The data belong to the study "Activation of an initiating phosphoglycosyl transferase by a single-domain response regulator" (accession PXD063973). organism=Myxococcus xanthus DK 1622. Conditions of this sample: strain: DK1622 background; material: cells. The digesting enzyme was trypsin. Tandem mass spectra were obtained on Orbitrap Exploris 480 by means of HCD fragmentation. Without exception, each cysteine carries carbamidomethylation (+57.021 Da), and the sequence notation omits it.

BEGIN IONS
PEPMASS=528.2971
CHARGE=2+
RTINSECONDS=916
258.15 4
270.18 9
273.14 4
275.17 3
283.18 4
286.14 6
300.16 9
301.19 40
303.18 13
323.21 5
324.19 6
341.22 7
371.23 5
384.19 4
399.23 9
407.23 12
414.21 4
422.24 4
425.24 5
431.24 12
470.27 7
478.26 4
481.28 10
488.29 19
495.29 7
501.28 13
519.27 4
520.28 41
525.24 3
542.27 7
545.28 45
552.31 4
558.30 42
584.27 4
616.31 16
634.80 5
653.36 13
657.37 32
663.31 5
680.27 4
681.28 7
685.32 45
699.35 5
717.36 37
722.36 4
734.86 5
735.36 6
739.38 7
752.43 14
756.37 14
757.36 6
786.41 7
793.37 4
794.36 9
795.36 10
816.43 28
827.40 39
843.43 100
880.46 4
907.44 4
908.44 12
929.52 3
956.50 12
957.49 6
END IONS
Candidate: VLGEVGPQTR
Reliability: 0.99
Modifications: none; Theoretical neutral mass: 1054.5771 Da; Share of listed intensity explained: 28%; Bond coverage: 5 of 9; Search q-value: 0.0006; Protein: Arginine N-succinyltransferase (MXAN_6454, Q1CYE6); Protein positions: 225-234; Residues the ladder does not order: V1-L2, P7-R10
Peaks accounted for:
| m/z | ion |
|---|---|
| 501.28 | y4+ |
| 558.30 | y5+ |
| 657.37 | y6+ |
| 786.41 | y7+ |
| 843.43 | y8+ |
| 270.18 | b3+ |
| 399.23 | b4+ |
| 371.23 | a4+ |
| 286.14 | int GEV |
| 300.16 | int LGE |
| 384.19 | int GPQT |
Another precursor seems to contribute: QLVTAPM[Oxidation]PGK, charge 2, m/z 529.29; its peaks: y3+ 301.19, b3+ 341.22, y5+ 545.28, y6+ 616.31, y7+ 717.36, y8+ 816.43